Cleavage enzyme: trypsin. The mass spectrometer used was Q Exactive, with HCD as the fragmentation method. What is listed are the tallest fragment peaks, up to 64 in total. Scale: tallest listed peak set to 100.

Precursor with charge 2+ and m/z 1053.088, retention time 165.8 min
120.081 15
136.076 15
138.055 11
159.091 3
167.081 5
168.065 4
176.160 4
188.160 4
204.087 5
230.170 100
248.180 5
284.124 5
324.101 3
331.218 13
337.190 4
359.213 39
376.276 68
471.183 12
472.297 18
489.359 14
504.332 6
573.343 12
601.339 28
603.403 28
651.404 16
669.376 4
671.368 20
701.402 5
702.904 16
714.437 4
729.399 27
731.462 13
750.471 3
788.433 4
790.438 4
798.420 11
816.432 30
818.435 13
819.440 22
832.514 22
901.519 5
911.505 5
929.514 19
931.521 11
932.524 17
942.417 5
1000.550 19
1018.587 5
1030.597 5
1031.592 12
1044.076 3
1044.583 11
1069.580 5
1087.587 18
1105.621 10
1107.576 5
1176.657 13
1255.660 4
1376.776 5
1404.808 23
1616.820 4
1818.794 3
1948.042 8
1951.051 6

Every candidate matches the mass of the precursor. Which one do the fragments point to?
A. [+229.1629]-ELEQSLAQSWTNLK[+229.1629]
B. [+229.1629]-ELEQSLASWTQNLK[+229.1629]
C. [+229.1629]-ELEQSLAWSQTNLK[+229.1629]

Selected: B, [+229.1629]-ELEQSLASWTQNLK[+229.1629]. Per candidate, the matched b and y ions number 14 for A, 18 for B and 15 for C.

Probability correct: 99%
Fragment matches: 230.170 = cleaved tag; 376.276 = y1; 359.213 = b1; 816.432 = b5; 601.339 = b3; 603.403 = y3; 729.399 = b4; 832.514 = y5; 929.514 = b6; 1000.550 = b7; 472.297 = b2; 1087.587 = b8; 489.359 = y2; 1176.657 = y8; 731.462 = y4; 331.218 = a1; 573.343 = a3; 798.420 = b5-H2O; 1105.621 = y7; 701.402 = a4; 901.519 = a6; 911.505 = b6-H2O; 1376.776 = y10; 1069.580 = b8-H2O; 1018.587 = y6; 788.433 = a5; 714.437 = y4-NH3; 1255.660 = b9-H2O; 1616.820 = b12; 1044.076 = p-H2O^2+; 159.091 = immonium W